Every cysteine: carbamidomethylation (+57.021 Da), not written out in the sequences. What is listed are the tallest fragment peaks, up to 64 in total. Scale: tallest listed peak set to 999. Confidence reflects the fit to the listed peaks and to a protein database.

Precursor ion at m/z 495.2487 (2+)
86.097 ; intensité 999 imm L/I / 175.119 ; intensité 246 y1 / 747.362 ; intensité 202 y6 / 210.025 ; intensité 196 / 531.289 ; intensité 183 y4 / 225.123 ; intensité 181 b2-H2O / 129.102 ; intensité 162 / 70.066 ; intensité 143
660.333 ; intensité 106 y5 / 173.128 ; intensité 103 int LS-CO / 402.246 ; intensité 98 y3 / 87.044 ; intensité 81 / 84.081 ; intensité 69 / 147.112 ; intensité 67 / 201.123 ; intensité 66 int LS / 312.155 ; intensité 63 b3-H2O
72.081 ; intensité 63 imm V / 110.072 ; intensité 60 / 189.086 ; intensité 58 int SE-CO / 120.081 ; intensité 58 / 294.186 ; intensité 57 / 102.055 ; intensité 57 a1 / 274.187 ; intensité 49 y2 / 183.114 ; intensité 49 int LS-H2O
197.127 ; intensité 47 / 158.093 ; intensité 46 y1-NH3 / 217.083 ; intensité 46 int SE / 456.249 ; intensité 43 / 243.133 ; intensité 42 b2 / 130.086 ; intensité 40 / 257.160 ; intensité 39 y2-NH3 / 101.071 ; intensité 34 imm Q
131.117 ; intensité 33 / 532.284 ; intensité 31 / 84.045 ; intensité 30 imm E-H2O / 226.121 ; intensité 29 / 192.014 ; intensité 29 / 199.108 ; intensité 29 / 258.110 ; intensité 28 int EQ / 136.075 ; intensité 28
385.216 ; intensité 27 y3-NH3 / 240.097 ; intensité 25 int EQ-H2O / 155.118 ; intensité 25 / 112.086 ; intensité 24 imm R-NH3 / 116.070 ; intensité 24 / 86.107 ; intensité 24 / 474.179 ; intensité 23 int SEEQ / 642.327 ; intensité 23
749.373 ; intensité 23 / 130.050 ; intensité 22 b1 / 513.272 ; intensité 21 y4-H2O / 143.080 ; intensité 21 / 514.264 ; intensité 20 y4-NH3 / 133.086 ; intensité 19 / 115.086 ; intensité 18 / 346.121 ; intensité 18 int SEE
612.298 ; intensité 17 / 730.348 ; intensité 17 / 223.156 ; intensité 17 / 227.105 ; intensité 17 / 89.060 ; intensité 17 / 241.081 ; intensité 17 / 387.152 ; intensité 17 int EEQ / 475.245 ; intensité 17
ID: [+42.0106]-SLSEEQVR (confidence 99%)
Monoisotopic mass: 988.4825 Da
Mass error: +0.3 ppm
Share of listed intensity explained: 67%
Order taken from the database: none

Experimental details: Biological source: Mus musculus. Sample conditions: strain: C57BL/6J; material: retina; extract: global proteome (no glycan enrichment). Digest: trypsin. The measurements used LTQ Orbitrap Velos as the mass spectrometer and HCD for fragmentation.